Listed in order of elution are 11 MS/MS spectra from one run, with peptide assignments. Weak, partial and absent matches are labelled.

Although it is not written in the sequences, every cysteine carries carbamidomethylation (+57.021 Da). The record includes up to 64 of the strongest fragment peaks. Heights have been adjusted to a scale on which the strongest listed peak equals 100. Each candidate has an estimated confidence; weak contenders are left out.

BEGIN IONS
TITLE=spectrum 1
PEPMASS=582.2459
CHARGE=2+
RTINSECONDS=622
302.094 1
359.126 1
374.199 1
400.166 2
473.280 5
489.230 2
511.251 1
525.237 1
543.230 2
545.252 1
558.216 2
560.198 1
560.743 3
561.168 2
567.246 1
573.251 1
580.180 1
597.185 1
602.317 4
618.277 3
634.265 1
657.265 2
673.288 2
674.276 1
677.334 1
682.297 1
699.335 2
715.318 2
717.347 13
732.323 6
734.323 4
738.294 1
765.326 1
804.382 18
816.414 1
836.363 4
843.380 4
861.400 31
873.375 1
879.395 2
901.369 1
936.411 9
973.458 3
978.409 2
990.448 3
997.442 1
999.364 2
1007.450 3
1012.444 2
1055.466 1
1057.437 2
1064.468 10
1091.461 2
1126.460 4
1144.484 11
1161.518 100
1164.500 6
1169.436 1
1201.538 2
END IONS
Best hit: none found

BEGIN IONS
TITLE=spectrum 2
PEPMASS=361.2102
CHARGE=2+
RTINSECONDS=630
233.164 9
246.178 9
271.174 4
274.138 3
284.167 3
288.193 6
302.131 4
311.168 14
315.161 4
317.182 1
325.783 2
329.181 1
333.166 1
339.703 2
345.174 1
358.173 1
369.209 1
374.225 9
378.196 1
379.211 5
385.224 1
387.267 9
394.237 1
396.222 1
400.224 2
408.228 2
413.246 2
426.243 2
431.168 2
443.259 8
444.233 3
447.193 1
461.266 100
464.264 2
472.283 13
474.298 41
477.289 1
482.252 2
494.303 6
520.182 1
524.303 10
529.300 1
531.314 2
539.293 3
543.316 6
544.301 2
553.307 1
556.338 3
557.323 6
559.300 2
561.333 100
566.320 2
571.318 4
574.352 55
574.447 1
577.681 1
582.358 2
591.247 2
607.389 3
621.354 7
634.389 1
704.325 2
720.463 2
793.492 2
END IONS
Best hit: no reliable match

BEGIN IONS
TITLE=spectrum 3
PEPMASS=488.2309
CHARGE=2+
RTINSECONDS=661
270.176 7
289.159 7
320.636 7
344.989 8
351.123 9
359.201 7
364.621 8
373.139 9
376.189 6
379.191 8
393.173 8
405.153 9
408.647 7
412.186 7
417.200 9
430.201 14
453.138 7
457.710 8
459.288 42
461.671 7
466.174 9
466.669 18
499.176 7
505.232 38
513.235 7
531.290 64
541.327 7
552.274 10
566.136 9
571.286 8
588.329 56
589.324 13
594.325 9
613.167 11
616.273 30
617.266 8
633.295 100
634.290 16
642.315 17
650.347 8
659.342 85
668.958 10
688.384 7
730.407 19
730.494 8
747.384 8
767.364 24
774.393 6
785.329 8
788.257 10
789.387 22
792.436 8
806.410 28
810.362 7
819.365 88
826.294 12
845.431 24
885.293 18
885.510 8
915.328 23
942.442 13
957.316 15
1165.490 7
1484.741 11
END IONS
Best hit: GVWQESGGR - 95%
Order not shown by the fragments: G1-V2, G7-R9
Matched peaks: 633.295 (y_6+) | 819.365 (y_7+) | 505.232 (y_5+) | 289.159 (y_3+) | 376.189 (y_4+)

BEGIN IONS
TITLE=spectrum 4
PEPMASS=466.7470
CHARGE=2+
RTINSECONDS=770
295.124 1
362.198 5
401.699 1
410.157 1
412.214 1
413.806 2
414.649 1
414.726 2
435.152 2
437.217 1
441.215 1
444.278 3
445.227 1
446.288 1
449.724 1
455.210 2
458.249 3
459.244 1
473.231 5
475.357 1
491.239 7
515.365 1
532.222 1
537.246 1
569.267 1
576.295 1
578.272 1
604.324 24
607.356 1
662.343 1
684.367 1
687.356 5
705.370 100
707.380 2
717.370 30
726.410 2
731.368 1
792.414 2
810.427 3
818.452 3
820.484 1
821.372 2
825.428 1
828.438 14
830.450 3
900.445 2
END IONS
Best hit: NITLETGGK - 90%
Order not shown by the fragments: T6-K9
Matched peaks: 705.370 (y_7+) | 604.324 (y_6+) | 491.239 (y_5+) | 362.198 (y_4+) | 687.356 (y_7-H2O+) | 473.231 (y_5-H2O+) | 818.452 (y_8+) | 445.227 (int TLET)

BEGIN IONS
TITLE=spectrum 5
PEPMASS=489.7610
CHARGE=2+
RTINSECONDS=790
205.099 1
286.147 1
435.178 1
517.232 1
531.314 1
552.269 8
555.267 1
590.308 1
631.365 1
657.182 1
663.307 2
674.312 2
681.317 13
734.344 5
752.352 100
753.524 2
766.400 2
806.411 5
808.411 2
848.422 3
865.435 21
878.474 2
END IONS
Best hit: LLAEYQGGK - 98%
Order not shown by the fragments: Q6-K9
Matched peaks: 752.352 (y_7+) | 865.435 (y_8+) | 681.317 (y_6+) | 552.269 (y_5+) | 734.344 (y_7-H2O+) | 848.422 (y_8-NH3+) | 663.307 (y_6-H2O+) | 590.308 (b_5+)

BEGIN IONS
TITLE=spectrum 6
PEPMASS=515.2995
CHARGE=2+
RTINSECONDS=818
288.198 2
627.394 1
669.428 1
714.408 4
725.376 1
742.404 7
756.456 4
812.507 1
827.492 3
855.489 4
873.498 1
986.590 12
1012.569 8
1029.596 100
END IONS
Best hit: unassigned

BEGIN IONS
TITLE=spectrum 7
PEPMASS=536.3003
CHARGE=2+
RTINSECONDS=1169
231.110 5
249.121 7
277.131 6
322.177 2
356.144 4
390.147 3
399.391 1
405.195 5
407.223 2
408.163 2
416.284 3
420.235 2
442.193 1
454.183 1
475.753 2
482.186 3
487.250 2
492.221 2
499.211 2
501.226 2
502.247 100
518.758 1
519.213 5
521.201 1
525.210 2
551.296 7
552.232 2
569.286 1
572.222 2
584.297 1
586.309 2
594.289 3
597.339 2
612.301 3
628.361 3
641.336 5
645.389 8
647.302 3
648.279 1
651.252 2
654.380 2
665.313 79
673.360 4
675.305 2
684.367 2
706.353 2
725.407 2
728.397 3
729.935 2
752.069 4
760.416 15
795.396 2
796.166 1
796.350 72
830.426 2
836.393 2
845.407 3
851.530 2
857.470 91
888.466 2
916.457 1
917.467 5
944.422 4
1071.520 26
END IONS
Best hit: TLPDTQGIVK - 65%
Matched peaks: 857.470 (y_8+) | 760.416 (y_7+) | 645.389 (y_6+) | 612.301 (int PDTQGI) | 628.361 (y_6-NH3+) | 416.284 (y_4+) | 420.235 (y_8-H2O++) | 499.211 (int PDTQG) | 442.193 (int PDTQ)
Another precursor seems to contribute: EFMYPEEK/2 at m/z 536.73, with 405.195 (y_3+) | 502.247 (y_4+) | 665.313 (y_5+) | 796.350 (y_6+)

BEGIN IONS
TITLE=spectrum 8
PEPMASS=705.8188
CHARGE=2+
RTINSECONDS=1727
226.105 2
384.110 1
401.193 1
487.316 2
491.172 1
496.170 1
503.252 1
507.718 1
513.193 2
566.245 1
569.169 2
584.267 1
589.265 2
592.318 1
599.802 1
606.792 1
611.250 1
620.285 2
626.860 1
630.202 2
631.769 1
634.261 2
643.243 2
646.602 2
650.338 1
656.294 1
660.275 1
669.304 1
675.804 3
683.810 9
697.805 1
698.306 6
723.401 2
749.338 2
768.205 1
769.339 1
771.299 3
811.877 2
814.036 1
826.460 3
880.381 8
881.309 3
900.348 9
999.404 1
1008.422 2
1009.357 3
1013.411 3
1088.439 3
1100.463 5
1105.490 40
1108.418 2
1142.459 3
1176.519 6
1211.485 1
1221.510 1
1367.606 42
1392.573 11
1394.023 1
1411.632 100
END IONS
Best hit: FSAPQMEWDATK - 45%
Matched peaks: 1105.490 (y_9+) | 880.381 (y_7+) | 1176.519 (y_10+) | 749.338 (y_6+)

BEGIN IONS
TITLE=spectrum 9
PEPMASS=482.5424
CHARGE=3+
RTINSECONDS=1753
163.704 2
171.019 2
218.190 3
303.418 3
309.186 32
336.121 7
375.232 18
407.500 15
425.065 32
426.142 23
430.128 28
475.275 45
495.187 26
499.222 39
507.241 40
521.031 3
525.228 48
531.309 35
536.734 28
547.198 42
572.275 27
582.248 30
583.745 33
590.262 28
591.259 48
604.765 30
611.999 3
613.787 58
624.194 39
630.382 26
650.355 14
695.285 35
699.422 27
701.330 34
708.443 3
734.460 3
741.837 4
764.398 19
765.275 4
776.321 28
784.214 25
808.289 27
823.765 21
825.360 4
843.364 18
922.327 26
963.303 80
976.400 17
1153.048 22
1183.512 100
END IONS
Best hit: no confident match

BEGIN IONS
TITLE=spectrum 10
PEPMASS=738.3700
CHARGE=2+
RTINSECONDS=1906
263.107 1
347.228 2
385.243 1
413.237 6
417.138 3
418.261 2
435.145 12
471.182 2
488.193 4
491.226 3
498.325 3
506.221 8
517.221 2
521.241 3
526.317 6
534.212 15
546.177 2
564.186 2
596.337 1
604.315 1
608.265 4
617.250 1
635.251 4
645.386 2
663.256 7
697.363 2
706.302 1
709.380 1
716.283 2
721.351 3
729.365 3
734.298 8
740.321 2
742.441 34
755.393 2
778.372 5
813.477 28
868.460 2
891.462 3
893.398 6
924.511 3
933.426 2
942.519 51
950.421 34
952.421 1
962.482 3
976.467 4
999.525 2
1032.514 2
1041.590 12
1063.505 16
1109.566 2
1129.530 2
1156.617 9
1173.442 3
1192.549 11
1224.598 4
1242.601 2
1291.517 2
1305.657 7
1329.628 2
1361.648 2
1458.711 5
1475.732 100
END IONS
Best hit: GDFDVEAPNLALSK - 99%
Order not shown by the fragments: G1-F3, N9-L10
Matched peaks: 1475.732 (precursor+) | 942.519 (y_9+) | 742.441 (y_7+) | 813.477 (y_8+) | 534.212 (b_5+) | 1041.590 (y_10+) | 435.145 (b_4+) | 1156.617 (y_11+) | 734.298 (b_7+) | 506.221 (a_5+) | 663.256 (b_6+) | 1224.598 (b_12-H2O+) | 729.365 (precursor-H2O++) | 417.138 (b_4-H2O+) | 924.511 (y_9-H2O+) | 716.283 (b_7-H2O+) | 1129.530 (b_11+) | 645.386 (y_6+) | 347.228 (y_3+) | 418.261 (y_4+) | 1242.601 (b_12+) | 1329.628 (b_13+) | 385.243 (int LALS) | 706.302 (a_7+) | 596.337 (int PNLALS)
Another precursor seems to contribute: LGIEIGDGISNMEK/2 at m/z 738.37, with 413.237 (b_4+) | 526.317 (b_5+) | 608.265 (y_5+) | 721.351 (y_6+) | 755.393 (b_8+) | 778.372 (y_7+) | 893.398 (y_8+) | 950.421 (y_9+) | 1063.505 (y_10+) | 1192.549 (y_11+)

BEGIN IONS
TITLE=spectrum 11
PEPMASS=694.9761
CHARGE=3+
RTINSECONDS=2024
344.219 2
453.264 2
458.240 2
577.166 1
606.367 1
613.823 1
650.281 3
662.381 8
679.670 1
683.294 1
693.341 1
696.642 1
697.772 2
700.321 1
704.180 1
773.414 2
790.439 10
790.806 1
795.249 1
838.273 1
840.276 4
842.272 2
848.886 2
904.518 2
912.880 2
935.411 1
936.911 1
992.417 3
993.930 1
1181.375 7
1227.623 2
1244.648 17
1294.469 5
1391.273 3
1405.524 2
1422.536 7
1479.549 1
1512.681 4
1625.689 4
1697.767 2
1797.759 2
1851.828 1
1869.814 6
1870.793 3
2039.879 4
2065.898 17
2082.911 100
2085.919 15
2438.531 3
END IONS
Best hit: no reliable match

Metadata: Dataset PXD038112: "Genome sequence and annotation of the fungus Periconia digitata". The material is from Periconia digitata. Protease for the digest: trypsin. What were the spectra measured on? timsTOF Pro.